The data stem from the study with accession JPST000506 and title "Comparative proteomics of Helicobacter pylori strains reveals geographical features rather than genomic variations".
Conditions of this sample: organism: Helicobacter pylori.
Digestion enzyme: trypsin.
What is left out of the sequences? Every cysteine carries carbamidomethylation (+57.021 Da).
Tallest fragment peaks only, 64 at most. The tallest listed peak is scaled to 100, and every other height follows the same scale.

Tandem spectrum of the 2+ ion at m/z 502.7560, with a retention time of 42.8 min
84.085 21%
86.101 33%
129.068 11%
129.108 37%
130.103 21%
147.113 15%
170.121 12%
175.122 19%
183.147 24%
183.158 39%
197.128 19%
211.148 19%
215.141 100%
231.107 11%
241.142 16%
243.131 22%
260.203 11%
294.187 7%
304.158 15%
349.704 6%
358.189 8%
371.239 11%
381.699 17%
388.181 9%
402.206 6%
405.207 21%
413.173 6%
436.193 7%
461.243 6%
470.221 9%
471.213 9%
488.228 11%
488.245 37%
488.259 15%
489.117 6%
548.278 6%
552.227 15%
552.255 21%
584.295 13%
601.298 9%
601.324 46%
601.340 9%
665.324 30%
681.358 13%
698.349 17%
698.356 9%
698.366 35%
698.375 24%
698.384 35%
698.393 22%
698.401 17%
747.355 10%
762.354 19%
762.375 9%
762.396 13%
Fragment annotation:
y1: 175.122
y2: 304.158
y3: 405.207
y4: 552.255
y5: 665.324
y6: 762.375
y6++: 381.699
b2: 243.131
y3-NH3: 388.181
y4-CH4SO: 488.245
y5-CH4SO: 601.324
y6-CH4SO: 698.375
a2: 215.141
Candidate: EIPLM(ox)TER - 0.99
Elemental formula: C42H73N11O15S
Error: -3.4 ppm
Share of listed intensity explained: 37%
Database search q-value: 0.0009
Taxon: Helicobacter pylori
Measured neutral mass: 1003.497 Da